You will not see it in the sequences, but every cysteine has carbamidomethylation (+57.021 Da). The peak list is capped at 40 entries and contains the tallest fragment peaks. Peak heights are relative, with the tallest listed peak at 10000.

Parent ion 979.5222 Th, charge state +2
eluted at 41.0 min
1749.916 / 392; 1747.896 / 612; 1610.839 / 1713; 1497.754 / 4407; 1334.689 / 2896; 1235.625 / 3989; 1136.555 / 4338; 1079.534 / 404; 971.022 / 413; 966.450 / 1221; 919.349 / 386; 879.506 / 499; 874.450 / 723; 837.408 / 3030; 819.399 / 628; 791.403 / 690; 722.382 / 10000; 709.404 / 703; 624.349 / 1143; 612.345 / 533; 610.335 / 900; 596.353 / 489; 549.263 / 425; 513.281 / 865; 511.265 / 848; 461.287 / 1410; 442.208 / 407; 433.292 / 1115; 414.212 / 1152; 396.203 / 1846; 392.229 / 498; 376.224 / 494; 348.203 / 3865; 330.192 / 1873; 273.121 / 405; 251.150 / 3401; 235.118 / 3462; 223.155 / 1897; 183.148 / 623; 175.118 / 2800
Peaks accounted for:
175.118 y1
722.382 y6
837.408 y7
966.450 y8
1079.534 y9
1136.555 y10
1235.625 y11
1334.689 y12
1497.754 y13
1610.839 y14
1747.896 y15
874.450 y15 2+
348.203 b3
461.287 b4
624.349 b5
879.506 b8
273.121 y2-NH3
549.263 y4-NH3
819.399 y7-H2O
330.192 b3-H2O
183.148 a2
433.292 a4
596.353 a5
223.155 int(HL-CO)
235.118 int(PH)
251.150 int(HL)
376.224 int(LYV)
414.212 int(HLY)
511.265 int(PHLY)
513.281 int(HLYV)
610.335 int(PHLYV)
709.404 int(PHLYVV)
Top candidate: LPHLYVVGIEN[Deamidated]GVYIDR
Chance of being right: 99%
Elemental formula: C91H140N22O26
Calculated mass: 1957.0309 Da
Precursor error: -0.5 ppm
Matched intensity: 92%
Cleavages seen: 11 of 16
Protein: PKD domain containing protein (Fjoh_0604, A5FMD4)
Position in protein: 1001-1017
Species: Flavobacterium johnsoniae
Observed mass: 1957.030 Da

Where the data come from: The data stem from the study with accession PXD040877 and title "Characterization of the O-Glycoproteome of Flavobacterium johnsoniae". Species of origin: Flavobacterium johnsoniae UW101. Recorded for this sample: strain: UW101; extract: SDS-PAGE gel bands, trypsin digest. The peptides come from proteins digested with trypsin. Mass spectrometer used: Orbitrap Fusion Lumos.